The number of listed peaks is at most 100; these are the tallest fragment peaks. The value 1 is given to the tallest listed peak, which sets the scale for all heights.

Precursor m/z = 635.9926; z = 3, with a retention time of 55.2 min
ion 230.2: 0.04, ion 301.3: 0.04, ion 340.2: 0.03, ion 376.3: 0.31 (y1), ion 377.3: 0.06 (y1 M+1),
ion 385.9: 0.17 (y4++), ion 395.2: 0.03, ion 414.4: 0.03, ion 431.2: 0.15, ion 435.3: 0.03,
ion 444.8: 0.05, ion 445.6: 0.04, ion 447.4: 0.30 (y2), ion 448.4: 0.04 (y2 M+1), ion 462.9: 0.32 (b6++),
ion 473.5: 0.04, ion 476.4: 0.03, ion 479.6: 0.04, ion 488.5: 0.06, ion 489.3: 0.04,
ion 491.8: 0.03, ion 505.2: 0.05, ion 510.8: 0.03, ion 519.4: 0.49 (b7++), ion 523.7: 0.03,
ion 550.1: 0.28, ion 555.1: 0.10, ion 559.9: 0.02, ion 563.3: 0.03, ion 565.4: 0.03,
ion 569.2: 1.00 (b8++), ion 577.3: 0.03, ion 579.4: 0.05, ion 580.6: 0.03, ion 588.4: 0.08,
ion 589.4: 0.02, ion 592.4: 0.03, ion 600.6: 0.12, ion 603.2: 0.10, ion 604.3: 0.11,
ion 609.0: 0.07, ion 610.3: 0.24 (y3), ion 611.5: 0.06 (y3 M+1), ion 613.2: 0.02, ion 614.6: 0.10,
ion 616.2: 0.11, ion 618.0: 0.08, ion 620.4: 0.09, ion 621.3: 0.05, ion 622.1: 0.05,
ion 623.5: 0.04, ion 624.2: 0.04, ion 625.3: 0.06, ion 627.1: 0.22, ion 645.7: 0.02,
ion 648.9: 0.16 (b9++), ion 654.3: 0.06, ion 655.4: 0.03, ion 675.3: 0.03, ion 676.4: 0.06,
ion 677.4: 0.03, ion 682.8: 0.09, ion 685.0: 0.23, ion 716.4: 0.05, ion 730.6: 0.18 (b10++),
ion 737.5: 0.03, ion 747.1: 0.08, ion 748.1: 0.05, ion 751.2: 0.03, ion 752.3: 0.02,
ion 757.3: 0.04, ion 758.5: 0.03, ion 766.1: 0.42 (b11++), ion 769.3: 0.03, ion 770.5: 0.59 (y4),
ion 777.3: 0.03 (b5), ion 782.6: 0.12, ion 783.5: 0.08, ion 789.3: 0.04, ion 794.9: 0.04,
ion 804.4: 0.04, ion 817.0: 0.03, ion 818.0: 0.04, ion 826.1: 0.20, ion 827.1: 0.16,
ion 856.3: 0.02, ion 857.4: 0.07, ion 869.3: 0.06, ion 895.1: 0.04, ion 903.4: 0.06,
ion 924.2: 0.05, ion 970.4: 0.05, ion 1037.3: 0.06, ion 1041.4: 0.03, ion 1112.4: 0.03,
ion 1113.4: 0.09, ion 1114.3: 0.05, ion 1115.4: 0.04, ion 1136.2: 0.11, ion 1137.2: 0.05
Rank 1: [TMT6plex]-STAC[Carbamidomethyl]QM[Oxidation]LVC[Carbamidomethyl]YAK[TMT6plex]
Assignment confidence: near certain
Modifications: a TMT 6/10/11-plex tag on the N-terminus, carbamidomethylation on C4, oxidation on M6, carbamidomethylation on C9 and a TMT 6/10/11-plex tag on K12
Formula: C75[13C]8H138N18[15N]2O24S3
Monoisotopic mass: 1904.9564 Da
Precursor mass error: -0.2 ppm
Bonds covered: 7 of 11
Stretches of unproven order: S1-Q5

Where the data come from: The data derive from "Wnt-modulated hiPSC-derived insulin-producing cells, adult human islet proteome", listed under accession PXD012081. The material is from Homo sapiens. enzyme=trypsin. Spectra were acquired by CID fragmentation; the instrument was Orbitrap Fusion. Fragment masses are of low resolution, good to about 0.5 m/z.